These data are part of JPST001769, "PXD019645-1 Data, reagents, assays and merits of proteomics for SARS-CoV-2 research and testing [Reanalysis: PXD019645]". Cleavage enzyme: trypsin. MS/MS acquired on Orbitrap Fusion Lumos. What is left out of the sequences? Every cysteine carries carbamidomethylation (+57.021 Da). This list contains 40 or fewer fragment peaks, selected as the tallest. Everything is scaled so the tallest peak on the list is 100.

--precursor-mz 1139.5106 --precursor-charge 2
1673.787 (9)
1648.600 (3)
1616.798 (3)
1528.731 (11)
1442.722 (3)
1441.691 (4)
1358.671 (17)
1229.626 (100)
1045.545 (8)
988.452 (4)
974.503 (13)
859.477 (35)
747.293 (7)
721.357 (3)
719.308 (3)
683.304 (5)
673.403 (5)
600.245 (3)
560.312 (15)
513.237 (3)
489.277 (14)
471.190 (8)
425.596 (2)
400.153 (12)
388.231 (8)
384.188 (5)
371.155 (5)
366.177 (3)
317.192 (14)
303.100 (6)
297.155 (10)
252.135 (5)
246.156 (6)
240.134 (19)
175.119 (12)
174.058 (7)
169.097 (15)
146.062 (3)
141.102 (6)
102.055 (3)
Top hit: [+42.0106]-MEPAAGSSM[+15.9949]EPSADWLATAAAR (0.99)
Modifications: acetylation on the N-terminus and oxidation on M9 | Precursor error: +1.1 ppm | Intensity explained: 86% | Residues whose order the peaks leave open: A5-M9, P11-S12
Peak assignments: [(102.055, "Imm-E"), (141.102, "PA-CO internal"), (146.062, "a1"), (169.097, "PA internal"), (174.058, "b1"), (175.119, "y1"), (240.134, "PAA internal"), (246.156, "y2"), (297.155, "PAAG internal"), (303.100, "b2"), (317.192, "y3"), (371.155, "PSAD internal"), (384.188, "PAAGS internal"), (388.231, "y4"), (400.153, "b3"), (471.190, "b4"), (489.277, "y5"), (560.312, "y6"), (673.403, "y7"), (859.477, "y8"), (974.503, "y9"), (1045.545, "y10"), (1229.626, "y12"), (1358.671, "y13"), (1528.731, "y15-CH4SO")]